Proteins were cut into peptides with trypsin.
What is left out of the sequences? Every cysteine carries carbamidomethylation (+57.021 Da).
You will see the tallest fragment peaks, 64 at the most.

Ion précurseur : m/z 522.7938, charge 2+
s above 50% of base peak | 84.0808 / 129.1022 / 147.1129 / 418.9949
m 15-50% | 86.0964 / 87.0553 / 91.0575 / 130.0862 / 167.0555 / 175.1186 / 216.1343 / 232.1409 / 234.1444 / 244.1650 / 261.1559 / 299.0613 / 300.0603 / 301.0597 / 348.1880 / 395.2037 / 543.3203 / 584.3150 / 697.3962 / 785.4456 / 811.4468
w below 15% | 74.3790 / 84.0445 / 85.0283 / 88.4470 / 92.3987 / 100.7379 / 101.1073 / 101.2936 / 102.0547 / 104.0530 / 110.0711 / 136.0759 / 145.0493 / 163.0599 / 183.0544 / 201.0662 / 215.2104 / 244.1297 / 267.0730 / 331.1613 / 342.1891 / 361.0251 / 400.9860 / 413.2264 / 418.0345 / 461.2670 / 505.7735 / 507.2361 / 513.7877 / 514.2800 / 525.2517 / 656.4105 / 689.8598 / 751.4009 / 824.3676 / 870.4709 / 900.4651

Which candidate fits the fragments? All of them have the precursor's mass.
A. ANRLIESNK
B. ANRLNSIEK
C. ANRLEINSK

The answer is C. Tally of matched b and y ions: 5 for A, 2 for B and 8 for C.

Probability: 99%
Peak annotations: 84.04 = immonium E-H2O, 84.08 = immonium K-NH3, 86.10 = immonium L/I, 87.06 = immonium N, 101.11 = immonium K, 102.05 = immonium E, 129.10 = y1-H2O, 130.09 = y1-NH3, 147.11 = y1, 216.13 = y2-H2O, 234.14 = y2, 331.16 = y3-NH3, 342.19 = b3, 348.19 = y3, 461.27 = y4, 513.79 = precursor-H2O++, 514.28 = precursor-NH3++, 584.32 = b5, 697.40 = b6, 811.45 = b7